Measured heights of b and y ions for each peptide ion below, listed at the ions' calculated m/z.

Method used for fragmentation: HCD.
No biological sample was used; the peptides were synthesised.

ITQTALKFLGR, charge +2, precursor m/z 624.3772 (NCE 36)
- 175.119; 17 "y1"
- 215.139; 14 "b2"
- 232.140; 14 "y2"
- 310.698; 2 "y5^2+"
- 343.198; 2 "b3"
- 345.224; 15 "y3"
- 367.240; 3 "y6^2+"
- 402.758; 2 "y7^2+"
- 444.245; 3 "b4"
- 453.282; 15 "y8^2+"
- 492.293; 50 "y4"
- 515.282; 3 "b5"
- 517.311; 12 "y9^2+"
- 567.835; 48 "y10^2+"
- 620.388; 63 "y5"
- 733.472; 57 "y6"
- 804.509; 70 "y7"
- 905.557; 100 "y8"
- 1033.615; 54 "y9"
- 1134.663; 17 "y10"

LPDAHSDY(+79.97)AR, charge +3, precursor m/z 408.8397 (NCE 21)
- 346.126; 1 "y5^2+"
- 414.655; 2 "y6^2+"
- 450.174; 5 "y7^2+"
- 489.186; 1 "y3"
- 507.687; 13 "y8^2+"
- 556.214; 100 "y9^2+"
- 604.213; 1 "y4"
- 691.245; 3 "y5"

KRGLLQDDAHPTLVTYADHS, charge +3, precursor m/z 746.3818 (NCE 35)
- 106.050; 2 "y1"
- 243.109; 67 "y2"
- 285.203; 7 "b2"
- 358.136; 27 "y3"
- 406.243; 2 "b7^2+"
- 429.173; 24 "y4"
- 455.309; 3 "b4"
- 463.756; 13 "b8^2+"
- 499.275; 6 "b9^2+"
- 552.272; 8 "y10^2+"
- 567.804; 66 "b10^2+"
- 568.393; 4 "b5"
- 592.236; 20 "y5"
- 616.331; 11 "b11^2+"
- 666.855; 16 "b12^2+"
- 693.284; 30 "y6"
- 696.452; 6 "b6"
- 723.397; 19 "b13^2+"
- 772.931; 19 "b14^2+"
- 792.352; 15 "y7"
- 811.478; 28 "b7"
- 823.455; 8 "b15^2+"
- 926.505; 100 "b8"
- 940.505; 4 "b17^2+"
- 997.543; 54 "b9"
- 998.018; 12 "b18^2+"
- 1006.484; 14 "y9"
- 1103.537; 32 "y10"
- 1134.601; 45 "b10"

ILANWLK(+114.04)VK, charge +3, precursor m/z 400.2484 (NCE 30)
- 147.113; 15 "y1"
- 227.175; 21 "b2"
- 246.181; 22 "y2"
- 298.213; 5 "b3"
- 394.245; 2 "y5^2+"
- 412.255; 8 "b4"
- 488.319; 100 "y3"
- 598.335; 10 "b5"
- 601.403; 29 "y4"
- 787.482; 13 "y5"
- 901.525; 6 "y6"
- 972.562; 3 "y7"

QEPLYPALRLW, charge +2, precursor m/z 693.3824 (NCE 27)
- 205.097; 1 "y1"
- 258.108; 20 "b2"
- 355.161; 2 "b3"
- 378.232; 4 "y6^2+"
- 459.763; 6 "y7^2+"
- 468.245; 3 "b4"
- 474.282; 3 "y3"
- 564.832; 45 "y9^2+"
- 587.366; 2 "y4"
- 631.309; 8 "b5"
- 658.404; 3 "y5"
- 755.456; 100 "y6"
- 918.520; 22 "y7"
- 1031.604; 4 "y8"
- 1128.656; 56 "y9"

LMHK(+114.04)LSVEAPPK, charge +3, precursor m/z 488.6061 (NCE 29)
- 147.113; 22 "y1"
- 171.113; 10 "y3^2+"
- 244.166; 28 "y2"
- 245.132; 6 "b2"
- 341.218; 100 "y3"
- 369.210; 5 "b5^2+"
- 382.191; 12 "b3"
- 412.255; 37 "y4"
- 412.726; 9 "b6^2+"
- 462.260; 4 "b7^2+"
- 541.298; 42 "y5"
- 562.300; 8 "b9^2+"
- 610.343; 25 "y10^2+"
- 624.329; 12 "b4"
- 640.366; 21 "y6"
- 675.864; 23 "y11^2+"
- 727.398; 31 "y7"
- 737.413; 9 "b5"
- 824.445; 13 "b6"
- 840.483; 10 "y8"

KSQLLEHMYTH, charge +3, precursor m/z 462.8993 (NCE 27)
- 156.077; 69 "y1"
- 216.134; 3 "b2"
- 257.124; 13 "y2"
- 344.647; 31 "y5^2+"
- 409.169; 5 "y6^2+"
- 418.735; 26 "b7^2+"
- 420.188; 18 "y3"
- 465.711; 8 "y7^2+"
- 484.255; 5 "b8^2+"
- 522.253; 15 "y8^2+"
- 551.228; 33 "y4"
- 565.787; 8 "b9^2+"
- 570.361; 5 "b5"
- 586.282; 13 "y9^2+"
- 616.311; 8 "b10^2+"
- 629.798; 100 "y10^2+"
- 688.287; 18 "y5"
- 699.404; 15 "b6"
- 817.330; 13 "y6"
- 836.462; 3 "b7"
- 930.414; 10 "y7"
- 1043.498; 8 "y8"

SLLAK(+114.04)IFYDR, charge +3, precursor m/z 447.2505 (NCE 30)
- 175.119; 18 "y1"
- 201.123; 40 "b2"
- 227.108; 1 "y3^2+"
- 290.146; 12 "y2"
- 300.642; 2 "y4^2+"
- 314.207; 7 "b3"
- 385.245; 4 "b4"
- 453.209; 54 "y3"
- 478.253; 20 "y6^2+"
- 513.772; 18 "y7^2+"
- 570.314; 9 "y8^2+"
- 600.278; 100 "y4"
- 627.382; 7 "b5"
- 713.362; 71 "y5"
- 740.466; 3 "b6"
- 955.500; 17 "y6"
- 1026.537; 10 "y7"

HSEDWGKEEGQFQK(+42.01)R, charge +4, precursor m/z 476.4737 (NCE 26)
- 175.119; 17 "y1"
- 225.098; 10 "b2"
- 237.145; 4 "y3^2+"
- 310.679; 32 "y4^2+"
- 328.127; 7 "b5^2+"
- 345.224; 65 "y2"
- 467.741; 14 "y7^2+"
- 469.168; 39 "b4"
- 473.283; 100 "y3"
- 485.207; 8 "b8^2+"
- 549.728; 18 "b9^2+"
- 578.239; 34 "b10^2+"
- 620.352; 77 "y4"
- 624.820; 3 "y10^2+"
- 642.268; 23 "b11^2+"
- 655.247; 19 "b5"
- 712.269; 17 "b6"
- 715.802; 10 "b12^2+"
- 748.410; 26 "y5"

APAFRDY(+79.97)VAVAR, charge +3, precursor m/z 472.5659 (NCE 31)
- 169.097; 7 "b2"
- 175.119; 6 "y1"
- 246.156; 5 "y2"
- 345.224; 6 "y3"
- 416.262; 12 "y4"
- 500.718; 2 "b8^2+"
- 515.247; 4 "y8^2+"
- 515.330; 3 "y5"
- 588.782; 35 "y9^2+"
- 624.300; 100 "y10^2+"
- 672.827; 31 "y11^2+"
- 758.360; 3 "y6"
- 873.387; 3 "y7"
- 1000.429; 2 "b8"

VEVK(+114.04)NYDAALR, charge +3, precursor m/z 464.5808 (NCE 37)
- 175.119; 40 "y1"
- 229.118; 49 "b2"
- 288.203; 16 "y2"
- 328.187; 2 "b3"
- 359.240; 33 "y3"
- 430.277; 100 "y4"
- 532.778; 2 "y8^2+"
- 545.304; 73 "y5"
- 570.325; 3 "b4"
- 708.367; 34 "y6"
- 822.410; 51 "y7"
- 1064.548; 8 "y8"

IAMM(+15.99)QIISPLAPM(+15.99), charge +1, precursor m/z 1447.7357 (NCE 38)
- 166.053; 16 "y1"
- 185.128; 14 "b2"
- 263.106; 100 "y2"
- 316.169; 19 "b3"
- 334.143; 17 "y3"
- 463.204; 21 "b4"
- 544.280; 3 "y5"
- 591.263; 27 "b5"
- 704.347; 7 "b6"

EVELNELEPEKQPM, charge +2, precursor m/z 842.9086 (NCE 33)
- 150.058; 6 "y1"
- 229.118; 14 "b2"
- 247.111; 100 "y2"
- 358.161; 21 "b3"
- 375.170; 3 "y3"
- 471.245; 4 "b4"
- 503.265; 6 "y4"
- 585.288; 4 "b5"
- 714.330; 7 "b6"
- 729.360; 22 "y6"
- 827.415; 3 "b7"
- 858.403; 3 "y7"
- 956.457; 3 "b8"
- 971.487; 2 "y8"
- 1100.529; 1 "y9"
- 1214.572; 3 "y10"
- 1327.656; 4 "y11"
- 1438.706; 8 "b12"
- 1456.699; 1 "y12"

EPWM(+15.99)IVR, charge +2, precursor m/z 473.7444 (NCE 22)
- 175.119; 63 "y1"
- 274.187; 55 "y2"
- 360.697; 100 "y5^2+"
- 387.271; 49 "y3"
- 409.223; 18 "y6^2+"
- 534.307; 34 "y4"
- 720.386; 37 "y5"